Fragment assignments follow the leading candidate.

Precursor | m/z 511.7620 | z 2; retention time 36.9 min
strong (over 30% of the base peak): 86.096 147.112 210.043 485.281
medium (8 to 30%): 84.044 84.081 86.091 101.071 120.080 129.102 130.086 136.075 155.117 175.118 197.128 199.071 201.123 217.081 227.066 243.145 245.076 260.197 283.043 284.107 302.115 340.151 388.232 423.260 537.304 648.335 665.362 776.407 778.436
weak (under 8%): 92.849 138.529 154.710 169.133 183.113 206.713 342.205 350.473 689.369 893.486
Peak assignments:
mz,ion
84.044,imm. E-18
84.081,imm. K-17
86.096,imm. L/I
101.071,imm. Q
129.102,y1-18
130.086,y1-17
136.075,imm. Y
147.112,y1
217.081,a2
227.066,b2-18
245.076,b2
260.197,y2
340.151,b3-18
423.260,y3
537.304,y4
648.335,y5-17
665.362,y5
778.436,y6
Candidate: EDLQNYIK
Certainty: 0.99
Chemical formula: C45H71N11O16
Error: +1.4 ppm
Matched intensity: 56%
Bonds covered: 6 of 7
Residues the ladder does not order: E1-D2

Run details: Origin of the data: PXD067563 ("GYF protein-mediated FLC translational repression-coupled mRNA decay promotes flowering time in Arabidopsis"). The sample material stems from Arabidopsis thaliana. Conditions of this sample: material: seedlings; time: 1 week old; genotype: wild type; treatment: GFP-Trap pull-down; extract: GFP-Trap immunoprecipitate, on-bead digest. The enzyme used for digestion was trypsin. Instrument: Orbitrap Eclipse; fragmentation: HCD.